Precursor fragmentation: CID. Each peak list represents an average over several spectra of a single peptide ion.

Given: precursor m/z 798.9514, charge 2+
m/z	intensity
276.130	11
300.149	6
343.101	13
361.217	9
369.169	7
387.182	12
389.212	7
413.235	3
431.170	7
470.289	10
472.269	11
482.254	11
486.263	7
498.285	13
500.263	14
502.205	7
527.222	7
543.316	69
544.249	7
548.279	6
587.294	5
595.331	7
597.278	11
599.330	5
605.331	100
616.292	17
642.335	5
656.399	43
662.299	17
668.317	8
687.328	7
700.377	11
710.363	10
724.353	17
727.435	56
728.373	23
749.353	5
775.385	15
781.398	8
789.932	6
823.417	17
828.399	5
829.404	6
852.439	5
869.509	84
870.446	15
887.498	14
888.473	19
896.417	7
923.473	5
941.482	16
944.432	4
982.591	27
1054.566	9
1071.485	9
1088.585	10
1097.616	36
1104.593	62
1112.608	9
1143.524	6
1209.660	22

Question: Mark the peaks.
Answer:
  300.149 b3
  369.169 b4-H2O
  387.182 b4
  413.235 int LDLA
  431.170 int DSLD
  472.269 a5
  482.254 b5-H2O
  500.263 b5
  543.316 y5
  597.278 b6-H2O
  656.399 y6
  700.377 a7
  710.363 b7-H2O
  727.435 y7
  728.373 b7
  781.398 b8-H2O
  789.932 prec-H2O^2
  852.439 b9-H2O
  869.509 y9
  870.446 b9
  923.473 b10-H2O
  941.482 b10
  982.591 y10
  1054.566 b11
  1097.616 y11

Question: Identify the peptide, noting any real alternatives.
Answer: LADSLDLAAALPLASR
Match confidence: confident, 99%

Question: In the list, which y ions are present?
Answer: y5, y6, y7, y9, y10 and y11.

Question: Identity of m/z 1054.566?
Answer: The ion b11 accounts for m/z 1054.566: the first 11 residues (LADSLDLAAAL), charge 1+.

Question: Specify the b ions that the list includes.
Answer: b3, b4, b5, b7, b9, b10 and b11.